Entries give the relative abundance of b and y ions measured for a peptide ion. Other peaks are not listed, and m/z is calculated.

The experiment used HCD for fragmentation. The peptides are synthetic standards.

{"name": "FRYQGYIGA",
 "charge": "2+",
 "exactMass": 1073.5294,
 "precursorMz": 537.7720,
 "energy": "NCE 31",
 "mz_array": [147.076, 260.160, 304.177, 326.664, 408.195, 467.240, 595.299, 652.320, 815.383, 928.468, 985.489],
 "intensity_array": [45, 10, 3, 2, 3, 2, 7, 29, 100, 36, 8],
 "ann": ["y2", "y3", "b2", "b5^2+", "b6^2+", "b3", "b4", "b5", "b6", "b7", "b8"]}

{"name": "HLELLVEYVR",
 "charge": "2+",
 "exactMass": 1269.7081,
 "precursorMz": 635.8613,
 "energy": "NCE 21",
 "mz_array": [175.119, 251.150, 380.193, 437.251, 493.277, 566.293, 606.361, 665.362, 778.446, 891.530, 1020.572, 1133.656],
 "intensity_array": [12, 71, 14, 9, 21, 9, 15, 19, 14, 29, 100, 26],
 "ann": ["y1", "b2", "b3", "y3", "b4", "y4", "b5", "y5", "y6", "y7", "y8", "y9"]}

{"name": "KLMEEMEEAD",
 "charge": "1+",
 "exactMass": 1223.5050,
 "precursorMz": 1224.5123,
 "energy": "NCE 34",
 "mz_array": [205.082, 242.186, 373.227, 502.269, 631.312, 762.352, 891.395, 1020.438, 1091.475],
 "intensity_array": [8, 13, 53, 74, 93, 95, 100, 82, 63],
 "ann": ["y2", "b2", "b3", "b4", "b5", "b6", "b7", "b8", "b9"]}

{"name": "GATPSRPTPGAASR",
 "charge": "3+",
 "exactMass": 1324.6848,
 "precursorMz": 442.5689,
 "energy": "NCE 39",
 "mz_array": [129.066, 175.119, 230.114, 279.653, 333.188, 404.225, 456.754, 461.247, 500.270, 548.797, 558.299, 599.320, 756.400],
 "intensity_array": [16, 29, 7, 14, 9, 13, 6, 39, 35, 100, 37, 13, 38],
 "ann": ["b2", "y1", "b3", "y6^2+", "y3", "y4", "y9^2+", "y5", "y10^2+", "y11^2+", "y6", "y12^2+", "y8"]}

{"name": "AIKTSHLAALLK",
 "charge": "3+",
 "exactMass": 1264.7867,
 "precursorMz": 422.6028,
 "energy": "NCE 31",
 "mz_array": [147.113, 185.128, 260.197, 319.685, 373.281, 376.227, 383.253, 411.745, 426.769, 444.318, 447.264, 477.293, 515.355, 541.340, 597.882, 628.439, 638.362, 765.498, 822.483, 852.530, 893.520, 953.578],
 "intensity_array": [82, 40, 41, 26, 13, 10, 17, 39, 16, 17, 54, 38, 59, 100, 6, 31, 36, 9, 29, 13, 12, 19],
 "ann": ["y1", "b2", "y2", "b6^2+", "y3", "b7^2+", "y7^2+", "b8^2+", "y8^2+", "y4", "b9^2+", "y9^2+", "y5", "y10^2+", "y11^2+", "y6", "b6", "y7", "b8", "y8", "b9", "y9"]}

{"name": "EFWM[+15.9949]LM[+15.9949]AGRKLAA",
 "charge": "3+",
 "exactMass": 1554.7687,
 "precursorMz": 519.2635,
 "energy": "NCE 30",
 "mz_array": [161.092, 277.118, 308.200, 343.719, 417.237, 473.779, 547.296, 615.394, 640.336, 686.431, 833.466, 946.550],
 "intensity_array": [8, 7, 5, 12, 31, 81, 100, 6, 83, 19, 11, 12],
 "ann": ["y2", "b2", "y6^2+", "y7^2+", "y8^2+", "y9^2+", "y10^2+", "y6", "y11^2+", "y7", "y8", "y9"]}

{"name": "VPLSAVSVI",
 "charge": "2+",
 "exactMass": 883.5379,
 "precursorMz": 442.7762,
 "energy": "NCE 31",
 "mz_array": [132.102, 197.128, 231.170, 310.213, 468.282, 654.382],
 "intensity_array": [100, 22, 23, 16, 56, 26],
 "ann": ["y1", "b2", "y2", "b3", "b5", "b7"]}

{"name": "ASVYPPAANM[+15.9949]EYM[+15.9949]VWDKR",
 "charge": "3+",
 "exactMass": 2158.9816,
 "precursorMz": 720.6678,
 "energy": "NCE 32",
 "mz_array": [152.111, 159.076, 175.119, 258.145, 302.664, 303.214, 352.198, 418.241, 421.208, 425.716, 507.247, 518.261, 604.320, 645.286, 703.389, 737.826, 773.345, 821.871, 850.424, 870.398, 951.929, 1013.487, 1142.530, 1289.565, 1310.572, 1403.608, 1545.682, 1642.735],
 "intensity_array": [1, 11, 25, 26, 2, 86, 2, 8, 5, 1, 3, 1, 14, 1, 12, 4, 4, 39, 6, 100, 7, 5, 3, 1, 2, 2, 1, 4],
 "ann": ["y2^2+", "b2", "y1", "b3", "y4^2+", "y2", "y5^2+", "y3", "b4", "y6^2+", "y7^2+", "b5", "y4", "y9^2+", "y5", "y11^2+", "y12^2+", "y13^2+", "y6", "y14^2+", "y15^2+", "y7", "y8", "y9", "b12", "y10", "y12", "y13"]}

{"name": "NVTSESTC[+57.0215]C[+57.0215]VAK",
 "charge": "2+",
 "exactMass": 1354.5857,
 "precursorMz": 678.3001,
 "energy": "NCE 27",
 "mz_array": [147.113, 214.119, 218.150, 315.166, 317.218, 477.249, 531.241, 571.744, 637.280, 738.327, 825.359, 954.402, 1041.434, 1142.482],
 "intensity_array": [4, 41, 7, 12, 2, 6, 3, 6, 9, 9, 27, 18, 36, 100],
 "ann": ["y1", "b2", "y2", "b3", "y3", "y4", "b5", "y10^2+", "y5", "y6", "y7", "y8", "y9", "y10"]}

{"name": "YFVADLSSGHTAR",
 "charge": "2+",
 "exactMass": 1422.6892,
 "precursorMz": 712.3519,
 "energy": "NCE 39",
 "mz_array": [175.119, 246.156, 311.139, 314.662, 347.204, 358.178, 410.207, 472.233, 481.245, 484.263, 507.752, 541.284, 596.271, 628.316, 715.348, 828.432, 943.459, 1014.496, 1113.565, 1260.633],
 "intensity_array": [39, 7, 100, 2, 9, 6, 9, 2, 3, 7, 2, 15, 2, 28, 67, 69, 54, 80, 43, 2],
 "ann": ["y1", "y2", "b2", "y6^2+", "y3", "y7^2+", "b3", "y9^2+", "b4", "y4", "y10^2+", "y5", "b5", "y6", "y7", "y8", "y9", "y10", "y11", "y12"]}

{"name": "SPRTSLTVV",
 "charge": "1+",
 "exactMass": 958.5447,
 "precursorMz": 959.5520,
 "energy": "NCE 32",
 "mz_array": [185.092, 341.193, 442.241, 529.273, 642.357, 743.405, 775.467, 842.473, 872.520],
 "intensity_array": [8, 65, 21, 15, 11, 38, 80, 100, 30],
 "ann": ["b2", "b3", "b4", "b5", "b6", "b7", "y7", "b8", "y8"]}

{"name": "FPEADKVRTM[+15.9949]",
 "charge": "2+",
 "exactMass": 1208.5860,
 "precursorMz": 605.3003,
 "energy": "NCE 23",
 "mz_array": [166.053, 245.128, 267.101, 374.171, 418.718, 423.202, 445.208, 483.240, 522.270, 531.766, 560.235, 650.365, 688.330, 765.392, 787.398, 836.429, 943.500, 965.472],
 "intensity_array": [20, 12, 4, 14, 3, 10, 8, 27, 17, 100, 20, 22, 7, 19, 6, 22, 3, 30],
 "ann": ["y1", "b2", "y2", "b3", "y7^2+", "y3", "b4", "y8^2+", "y4", "y9^2+", "b5", "y5", "b6", "y6", "b7", "y7", "b8", "y8"]}

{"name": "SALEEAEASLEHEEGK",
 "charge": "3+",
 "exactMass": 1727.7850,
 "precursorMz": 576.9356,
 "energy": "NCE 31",
 "mz_array": [147.113, 159.076, 204.134, 272.160, 333.177, 401.203, 421.206, 462.219, 464.722, 500.241, 564.762, 599.278, 600.281, 601.283, 664.802, 728.321, 729.323, 730.325, 785.865, 821.384, 841.405, 928.437, 999.474, 1128.517, 1199.554, 1328.596],
 "intensity_array": [32, 74, 29, 39, 12, 8, 4, 11, 11, 26, 24, 28, 65, 19, 95, 25, 100, 36, 76, 5, 19, 41, 36, 17, 14, 4],
 "ann": ["y1", "b2", "y2", "b3", "y3", "b4", "y7^2+", "y4", "y8^2+", "y9^2+", "y10^2+", "y5", "y11^2+", "b6", "y12^2+", "y6", "y13^2+", "b7", "y14^2+", "y15^2+", "y7", "y8", "y9", "y10", "y11", "y12"]}